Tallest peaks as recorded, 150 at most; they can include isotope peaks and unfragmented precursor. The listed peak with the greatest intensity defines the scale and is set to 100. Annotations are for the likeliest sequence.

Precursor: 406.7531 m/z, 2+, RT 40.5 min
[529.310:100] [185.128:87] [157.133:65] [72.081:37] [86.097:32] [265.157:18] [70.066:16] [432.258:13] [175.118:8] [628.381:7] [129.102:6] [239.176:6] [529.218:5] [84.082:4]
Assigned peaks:
mz,ion
175.118,y1
432.258,y4
529.310,y5
265.157,y5++
628.381,y6
185.128,b2
157.133,a2
70.066,Imm-P
72.081,Imm-V
86.097,Imm-L/I
ID: ALVPTGVR
Conf.: very high, 99%
Modifications: none
Formula: C36H65N11O10
Monoisotopic mass: 811.4916 Da
Mass error: +0.1 ppm
Explained intensity: 95%
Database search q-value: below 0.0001
Protein match: dUTP diphosphatase (dut, A0ACD4BAU4)
Order not fixed by the main ion series: A1-L2, T5-V7

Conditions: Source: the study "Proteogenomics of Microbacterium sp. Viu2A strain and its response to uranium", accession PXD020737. Organism: Microbacterium sp. Conditions of this sample: strain: Viu2A. Proteolytic enzyme: trypsin. Data were collected on Q Exactive HF.